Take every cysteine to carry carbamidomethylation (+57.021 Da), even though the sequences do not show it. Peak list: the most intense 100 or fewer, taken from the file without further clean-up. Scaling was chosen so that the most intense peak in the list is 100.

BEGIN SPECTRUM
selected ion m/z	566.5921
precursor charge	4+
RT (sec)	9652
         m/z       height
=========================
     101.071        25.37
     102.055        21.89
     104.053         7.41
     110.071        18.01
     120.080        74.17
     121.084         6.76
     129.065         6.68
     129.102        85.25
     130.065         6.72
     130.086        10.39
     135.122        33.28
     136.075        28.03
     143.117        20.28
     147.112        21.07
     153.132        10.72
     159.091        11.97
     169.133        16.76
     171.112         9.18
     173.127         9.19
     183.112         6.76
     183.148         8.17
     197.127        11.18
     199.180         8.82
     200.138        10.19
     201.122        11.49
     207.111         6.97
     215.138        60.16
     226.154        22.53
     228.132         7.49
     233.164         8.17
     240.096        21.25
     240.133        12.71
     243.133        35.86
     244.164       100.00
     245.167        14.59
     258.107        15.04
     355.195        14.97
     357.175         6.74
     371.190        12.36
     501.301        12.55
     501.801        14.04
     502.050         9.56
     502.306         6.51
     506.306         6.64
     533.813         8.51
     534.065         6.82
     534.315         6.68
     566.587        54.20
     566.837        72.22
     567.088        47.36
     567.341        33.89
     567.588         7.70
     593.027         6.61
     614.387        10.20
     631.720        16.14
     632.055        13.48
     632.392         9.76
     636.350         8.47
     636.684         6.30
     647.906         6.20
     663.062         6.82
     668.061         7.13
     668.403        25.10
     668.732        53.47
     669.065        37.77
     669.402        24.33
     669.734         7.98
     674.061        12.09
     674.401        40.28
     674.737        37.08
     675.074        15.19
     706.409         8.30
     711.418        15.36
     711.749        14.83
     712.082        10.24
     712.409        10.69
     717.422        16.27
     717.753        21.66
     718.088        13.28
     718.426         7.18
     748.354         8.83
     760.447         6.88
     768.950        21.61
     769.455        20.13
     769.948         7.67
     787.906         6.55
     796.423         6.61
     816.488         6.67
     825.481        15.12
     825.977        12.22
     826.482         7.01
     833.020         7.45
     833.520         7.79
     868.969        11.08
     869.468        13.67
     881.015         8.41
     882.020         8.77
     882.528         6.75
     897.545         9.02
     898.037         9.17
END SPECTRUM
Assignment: LEQVEKELLRVAQILKEPK
Probability: 0.99
PTMs: none | Molecular formula: C102H179N27O30 | Precursor mass error: +3.6 ppm | Explained intensity: 54% | Cleavages seen: 10 of 18 | Protein match: ATP synthase peripheral stalk subunit OSCP, mitochondrial (ATP5PO, P48047) | Protein positions: 55-73 | Organism: Homo sapiens
Fragment matches: 101.071 immonium Q, 102.055 immonium E, 129.102 y1-18, 130.086 y1-17, 147.112 y1, 215.138 a2, 226.154 y2-18, 243.133 b2, 244.164 y2, 245.167 y2 isotope, 355.195 y3-18, 357.175 internal EQV, 371.190 b3, 501.301 y4, 502.306 y4 isotope, 566.587 p^4+, 566.837 p^4+ isotope, 567.088 p^4+ 2nd isotope, 567.341 p^4+ 3rd isotope, 614.387 y5, 631.720 y16^3+, 632.055 y16^3+ isotope, 632.392 y16^3+ 2nd isotope, 647.906 y11^2+, 674.061 b17^3+, 674.401 y17^3+, 674.737 y17^3+ isotope, 675.074 y17^3+ 2nd isotope, 706.409 b18^3+, 717.422 y18^3+, 717.753 y18^3+ isotope, 718.088 y18^3+ 2nd isotope, 718.426 y18^3+ 3rd isotope, 825.481 b14^2+, 825.977 b14^2+ isotope, 826.482 b14^2+ 2nd isotope, 833.020 y14^2+, 833.520 y14^2+ isotope, 882.020 b15^2+, 882.528 b15^2+ isotope, 897.545 y15^2+

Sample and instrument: Species sampled: Homo sapiens. The peptides result from digestion with trypsin. Fragmentation was carried out by HCD.